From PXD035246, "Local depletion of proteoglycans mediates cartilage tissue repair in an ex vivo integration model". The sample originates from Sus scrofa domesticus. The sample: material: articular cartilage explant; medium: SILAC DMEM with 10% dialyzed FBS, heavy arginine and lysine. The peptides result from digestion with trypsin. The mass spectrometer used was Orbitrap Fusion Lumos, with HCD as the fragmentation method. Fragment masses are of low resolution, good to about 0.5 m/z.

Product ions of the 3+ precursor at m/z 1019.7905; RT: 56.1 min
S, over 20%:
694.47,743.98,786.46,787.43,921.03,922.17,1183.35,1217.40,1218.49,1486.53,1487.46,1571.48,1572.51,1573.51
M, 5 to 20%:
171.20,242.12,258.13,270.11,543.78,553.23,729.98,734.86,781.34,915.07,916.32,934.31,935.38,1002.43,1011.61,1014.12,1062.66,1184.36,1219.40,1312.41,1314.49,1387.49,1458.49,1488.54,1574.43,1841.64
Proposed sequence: GHP(+15.99)GSP(+15.99)GPAGSP(+15.99)GLP(+15.99)GVP(+15.99)GSMGDMVNYDEIK (very low, 35%)
Observed mass: 3056.350 Da
Peak annotations:
| m/z | ion |
|---|---|
| 781.34 | y6 |
| 1183.35 | y10 |
| 1314.49 | y11 |
| 1458.49 | y13 |
| 729.98 | y13++ |
| 1571.48 | y14 |
| 786.46 | y14++ |
| 921.03 | y17++ |
| 1062.66 | y20++ |
| 934.31 | b11 |
| 1217.40 | b14 |
| 1387.49 | b16 |
| 694.47 | b16++ |
| 1486.53 | b17 |
| 743.98 | b17++ |
| 242.12 | y2-H2O |
| 916.32 | b11-H2O |
| 543.78 | b13-H2O++ |
| 1312.41 | b15-H2O |
| 734.86 | b17-H2O++ |
| 1184.36 | y10 isotope |
| 1487.46 | b17 isotope |